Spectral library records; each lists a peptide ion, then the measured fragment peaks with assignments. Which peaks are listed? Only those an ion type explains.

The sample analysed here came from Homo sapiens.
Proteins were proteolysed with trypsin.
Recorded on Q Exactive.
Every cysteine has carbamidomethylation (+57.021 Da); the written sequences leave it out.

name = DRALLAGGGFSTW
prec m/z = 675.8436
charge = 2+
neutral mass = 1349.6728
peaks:
m=120.081;h=46 F immonium
m=159.092;h=24 W immonium
m=205.097;h=100 y1
m=272.137;h=23 b2
m=288.133;h=20 y2-18
m=306.144;h=100 y2
m=326.146;h=16 b3-17
m=343.172;h=12 b3
m=375.166;h=17 y3-18
m=428.261;h=27 a4
m=439.229;h=26 b4-17
m=456.257;h=72 b4
m=541.347;h=70 a5
m=552.315;h=20 b5-17
m=569.341;h=167 b5
m=612.381;h=78 a6
m=623.346;h=22 b6-17
m=640.378;h=213 b6
m=697.398;h=115 b7
m=726.424;h=50 a8
m=754.421;h=182 b8
m=783.449;h=126 a9
m=793.427;h=24 b9-18
m=811.441;h=842 b9
m=930.515;h=999 a10
m=958.510;h=499 b10
m=1017.548;h=596 a11
m=1027.533;h=442 b11-18
m=1045.541;h=384 b11
m=1118.593;h=883 a12
m=1128.578;h=250 b12-18
m=1146.591;h=291 b12
Chance of being right: 0.99

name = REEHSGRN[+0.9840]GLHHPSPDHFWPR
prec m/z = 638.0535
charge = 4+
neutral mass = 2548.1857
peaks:
m=110.072;h=43 H immonium
m=235.120;h=14 int(HP)
m=272.172;h=25 y2
m=308.172;h=19 int(GLH)
m=415.195;h=31 b3
m=445.231;h=24 int(GLHH)
m=458.251;h=48 y3
m=497.216;h=13 int(PDHF)
m=534.231;h=15 int(PSPDH)
m=552.255;h=22 b4
m=605.321;h=102 y4
m=681.301;h=35 int(PSPDHF)
m=742.379;h=525 y5
m=852.402;h=73 b7
m=857.406;h=97 y6
m=936.447;h=30 y7-18
m=950.410;h=66 b8-17
m=954.459;h=776 y7
m=967.435;h=290 b8
m=1023.473;h=71 y8-18
m=1041.489;h=281 y8
m=1109.547;h=69 a10
m=1120.523;h=172 b10-17
m=1120.533;h=46 y9-18
m=1137.543;h=147 b10
m=1138.544;h=999 y9
m=1246.606;h=362 a11
m=1274.600;h=954 b11
m=1383.663;h=384 a12
m=1393.640;h=83 b12-18
m=1411.659;h=397 b12
m=1567.749;h=22 a14
m=1577.730;h=45 b14-18
m=1582.766;h=83 y13
m=1595.752;h=31 b14
m=1807.818;h=56 b16
m=1944.888;h=24 b17
Chance of being right: 0.98